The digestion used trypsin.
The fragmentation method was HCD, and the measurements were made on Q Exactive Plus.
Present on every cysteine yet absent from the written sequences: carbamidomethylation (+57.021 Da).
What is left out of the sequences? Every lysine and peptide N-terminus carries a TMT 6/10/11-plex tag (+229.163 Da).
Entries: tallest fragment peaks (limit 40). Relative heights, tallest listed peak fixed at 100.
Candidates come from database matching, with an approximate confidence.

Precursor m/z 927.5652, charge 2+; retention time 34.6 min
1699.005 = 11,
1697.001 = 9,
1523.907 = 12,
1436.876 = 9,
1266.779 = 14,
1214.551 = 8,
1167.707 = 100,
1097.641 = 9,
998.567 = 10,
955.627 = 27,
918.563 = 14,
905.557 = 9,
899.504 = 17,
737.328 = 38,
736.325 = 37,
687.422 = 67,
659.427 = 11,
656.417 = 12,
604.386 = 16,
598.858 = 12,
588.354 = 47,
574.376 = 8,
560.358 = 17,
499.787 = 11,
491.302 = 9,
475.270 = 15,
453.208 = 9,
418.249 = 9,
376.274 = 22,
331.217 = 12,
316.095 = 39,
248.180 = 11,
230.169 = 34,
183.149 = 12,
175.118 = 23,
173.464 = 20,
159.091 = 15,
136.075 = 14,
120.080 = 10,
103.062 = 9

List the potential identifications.
TSGLVPDVVVVVATIR - very high

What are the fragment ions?
y1 175.118, y9 955.627, y11 1167.707, y12 1266.779, y14 1436.876, y15 1523.907, b1 331.217, b2 418.249, b3 475.270, b4 588.354, b5 687.422, b7 899.504, b8 998.567, b9 1097.641, a4 560.358, a5 659.427, precursor-18(2+) 918.563, tag ion 230.169

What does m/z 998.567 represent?
For m/z 998.567, the assignment is b8: the first 8 residues (TSGLVPDV), charge 1+.